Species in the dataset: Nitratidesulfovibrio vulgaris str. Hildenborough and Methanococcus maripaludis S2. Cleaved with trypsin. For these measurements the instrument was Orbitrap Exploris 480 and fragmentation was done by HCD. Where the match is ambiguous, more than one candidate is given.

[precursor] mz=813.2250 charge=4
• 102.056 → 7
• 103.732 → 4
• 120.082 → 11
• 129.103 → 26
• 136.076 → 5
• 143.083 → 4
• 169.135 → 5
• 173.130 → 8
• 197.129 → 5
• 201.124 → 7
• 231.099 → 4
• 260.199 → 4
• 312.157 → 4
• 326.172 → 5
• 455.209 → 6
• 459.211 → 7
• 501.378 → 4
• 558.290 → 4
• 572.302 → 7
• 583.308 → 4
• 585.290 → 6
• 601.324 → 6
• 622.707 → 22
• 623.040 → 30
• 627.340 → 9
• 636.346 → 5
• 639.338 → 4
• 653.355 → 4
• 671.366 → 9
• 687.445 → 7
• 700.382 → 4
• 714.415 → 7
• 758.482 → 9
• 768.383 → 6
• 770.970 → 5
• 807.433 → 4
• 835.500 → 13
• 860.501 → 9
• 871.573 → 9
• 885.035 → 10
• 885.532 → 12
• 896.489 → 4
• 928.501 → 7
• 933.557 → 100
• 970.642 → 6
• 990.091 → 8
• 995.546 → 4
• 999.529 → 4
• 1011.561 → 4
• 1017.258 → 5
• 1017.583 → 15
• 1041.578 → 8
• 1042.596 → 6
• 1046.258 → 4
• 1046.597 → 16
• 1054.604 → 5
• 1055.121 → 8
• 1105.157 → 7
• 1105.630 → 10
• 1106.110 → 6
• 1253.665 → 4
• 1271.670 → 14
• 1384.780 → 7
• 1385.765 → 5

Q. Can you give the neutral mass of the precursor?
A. 3248.871 Da; that is (m/z − 1.00728) times 4.

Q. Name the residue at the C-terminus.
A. That is lysine (K).

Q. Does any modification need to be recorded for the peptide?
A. Modifications to report: none.

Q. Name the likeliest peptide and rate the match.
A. LSEELVKELTELPVEELAEKVIAGEIKIK 0.99

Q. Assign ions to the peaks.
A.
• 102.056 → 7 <imm. E>
• 103.732 → 4 <unassigned>
• 120.082 → 11 <unassigned>
• 129.103 → 26 <y1-H2O>
• 136.076 → 5 <unassigned>
• 143.083 → 4 <unassigned>
• 169.135 → 5 <internal PV-CO>
• 173.130 → 8 <a2>
• 197.129 → 5 <internal PV>
• 201.124 → 7 <b2>
• 231.099 → 4 <internal TE>
• 260.199 → 4 <y2>
• 312.157 → 4 <b3-H2O>
• 326.172 → 5 <internal PVE>
• 455.209 → 6 <unassigned>
• 459.211 → 7 <b4>
• 501.378 → 4 <y4>
• 558.290 → 4 <unassigned>
• 572.302 → 7 <b5>
• 583.308 → 4 <unassigned>
• 585.290 → 6 <unassigned>
• 601.324 → 6 <unassigned>
• 622.707 → 22 <y17³⁺>
• 623.040 → 30 <y17³⁺ isotope>
• 627.340 → 9 <b11-H2O²⁺>
• 636.346 → 5 <b11²⁺>
• 639.338 → 4 <internal PVEELA>
• 653.355 → 4 <b6-H2O>
• 671.366 → 9 <b6>
• 687.445 → 7 <y6>
• 700.382 → 4 <unassigned>
• 714.415 → 7 <unassigned>
• 758.482 → 9 <y7>
• 768.383 → 6 <unassigned>
• 770.970 → 5 <y14²⁺>
• 807.433 → 4 <unassigned>
• 835.500 → 13 <y15²⁺>
• 860.501 → 9 <y23³⁺>
• 871.573 → 9 <y8>
• 885.035 → 10 <y16²⁺>
• 885.532 → 12 <y16²⁺ isotope>
• 896.489 → 4 <unassigned>
• 928.501 → 7 <b8>
• 933.557 → 100 <y17²⁺>
• 970.642 → 6 <y9>
• 990.091 → 8 <y18²⁺>
• 995.546 → 4 <unassigned>
• 999.529 → 4 <unassigned>
• 1011.561 → 4 <unassigned>
• 1017.258 → 5 <y27³⁺>
• 1017.583 → 15 <unassigned>
• 1041.578 → 8 <b9>
• 1042.596 → 6 <unassigned>
• 1046.258 → 4 <y28³⁺>
• 1046.597 → 16 <unassigned>
• 1054.604 → 5 <y19²⁺>
• 1055.121 → 8 <unassigned>
• 1105.157 → 7 <y20²⁺>
• 1105.630 → 10 <unassigned>
• 1106.110 → 6 <unassigned>
• 1253.665 → 4 <b11-H2O>
• 1271.670 → 14 <b11>
• 1384.780 → 7 <b12>
• 1385.765 → 5 <unassigned>

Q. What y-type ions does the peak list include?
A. y2, y4, y6, y7, y8, y9, y14, y15, y16, y17, y18, y19, y20, y23, y27 and y28.

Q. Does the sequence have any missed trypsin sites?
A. 3: after K7, K20 and K27.

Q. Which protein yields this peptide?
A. Large ribosomal subunit protein uL30 (rpl30, Q6LXD2, Methanococcus maripaludis), residues 79 to 107.